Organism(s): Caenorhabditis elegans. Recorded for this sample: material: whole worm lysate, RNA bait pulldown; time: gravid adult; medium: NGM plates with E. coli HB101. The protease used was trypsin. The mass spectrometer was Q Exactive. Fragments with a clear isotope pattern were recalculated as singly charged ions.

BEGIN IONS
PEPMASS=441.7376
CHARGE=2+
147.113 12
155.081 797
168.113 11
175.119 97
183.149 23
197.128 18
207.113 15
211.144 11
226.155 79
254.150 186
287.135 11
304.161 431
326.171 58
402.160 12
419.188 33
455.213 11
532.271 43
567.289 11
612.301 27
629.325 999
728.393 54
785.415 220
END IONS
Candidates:
1. PGVPLDER | 99%
Modifications: none | Elemental formula: C38H63N11O13 | Calculated monoisotopic mass: 881.4607 Da | Bond coverage: 7 of 7 | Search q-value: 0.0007 | Protein match: Propionyl-CoA carboxylase alpha chain, mitochondrial (pcca-1, Q19842) | Position in protein: 24-31 | Species: Caenorhabditis elegans | Residues whose order the peaks leave open: none
Fragment matches: b2+ at 155.081; y1+ at 175.119; int. PL-CO at 183.149; int. VP at 197.128; int. PL at 211.144; a3+ at 226.155; b3+ at 254.150; y2-NH3+ at 287.135; y2+ at 304.161; int. PLD at 326.171; y3-NH3+ at 402.160; y3+ at 419.188; int. PLDE at 455.213; y4+ at 532.271; y5-NH3+ at 612.301; y5+ at 629.325; y6+ at 728.393; y7+ at 785.415